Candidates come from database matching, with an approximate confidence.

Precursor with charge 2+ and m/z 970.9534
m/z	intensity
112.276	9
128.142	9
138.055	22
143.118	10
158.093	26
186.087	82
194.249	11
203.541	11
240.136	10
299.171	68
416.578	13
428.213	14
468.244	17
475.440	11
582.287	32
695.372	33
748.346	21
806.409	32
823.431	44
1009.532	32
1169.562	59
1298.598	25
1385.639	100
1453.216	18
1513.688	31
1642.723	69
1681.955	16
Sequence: NAIEQSEC(+57.02)SVQLNSSFK
How sure: 99%
Other contenders: none
Mods: carbamidomethylation on C8 | Elemental formula: C80H129N23O31S | Monoisotopic mass: 1939.8946 Da | Mass error: -1.2 ppm | Explained intensity: 83% | Bond coverage: 11 of 16 | Taxon: Apis mellifera | Order taken from the database: N1-A2, S9-V10, S14-K17
Fragment ions: 158.093 [a(2)], 186.087 [b(2)], 299.171 [b(3)], 428.213 [b(4)], 468.244 [y(4)], 582.287 [y(5)], 695.372 [y(6)], 748.346 [y(13)-H2O++], 806.409 [y(7)-NH3], 823.431 [y(7)], 1009.532 [y(9)], 1169.562 [y(10)], 1298.598 [y(11)], 1385.639 [y(12)], 1513.688 [y(13)], 1642.723 [y(14)]

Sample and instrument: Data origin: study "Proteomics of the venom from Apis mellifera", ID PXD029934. Sampled organism(s): Apis mellifera. Conditions of this sample: material: crude venom. Enzyme: trypsin. Run on Q Exactive HF-X.